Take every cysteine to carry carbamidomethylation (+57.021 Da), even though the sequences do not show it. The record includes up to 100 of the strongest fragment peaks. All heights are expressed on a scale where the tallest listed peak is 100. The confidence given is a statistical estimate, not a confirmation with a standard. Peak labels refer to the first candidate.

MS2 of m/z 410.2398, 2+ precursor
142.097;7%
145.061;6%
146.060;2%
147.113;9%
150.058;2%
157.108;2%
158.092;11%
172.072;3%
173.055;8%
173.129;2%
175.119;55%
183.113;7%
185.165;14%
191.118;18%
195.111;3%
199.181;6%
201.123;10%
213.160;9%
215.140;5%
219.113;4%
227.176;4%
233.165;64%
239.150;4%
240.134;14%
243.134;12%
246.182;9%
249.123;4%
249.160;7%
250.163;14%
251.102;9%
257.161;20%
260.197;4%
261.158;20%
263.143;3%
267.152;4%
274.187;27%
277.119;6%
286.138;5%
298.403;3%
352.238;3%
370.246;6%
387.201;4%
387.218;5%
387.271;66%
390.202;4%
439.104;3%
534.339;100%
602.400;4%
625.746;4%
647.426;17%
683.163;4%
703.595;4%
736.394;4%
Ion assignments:
- 175.12: y1+ +R
- 274.19: y2+ +V
- 387.27: y3+ +I
- 534.34: y4+ +F
- 647.43: y5+ +L
- 173.06: b2+ +GD
- 286.14: b3+ +L
- 157.11: y1-H2O+
- 158.09: y1-NH3+
- 257.16: y2-NH3+
- 370.25: y3-NH3+
- 145.06: a2+
- 185.17: internal IV-CO
- 213.16: internal IV
- 233.17: internal LF-CO
- 261.16: internal LF
Best hit: GDLFIVR [near certain]
Modified residues: none
Molecular formula: C38H62N10O10
Theoretical neutral mass: 818.4650 Da
Precursor error: +0.0 ppm
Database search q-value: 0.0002
Organism: Madurella mycetomatis
Specificity: one end was not made by the enzyme
Order not shown by the fragments: G1-D2

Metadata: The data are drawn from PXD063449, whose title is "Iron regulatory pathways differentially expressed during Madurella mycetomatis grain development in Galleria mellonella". The sample was obtained from Madurella mycetomatis. Digestion protease: trypsin. Instrument and fragmentation method: Q Exactive, HCD.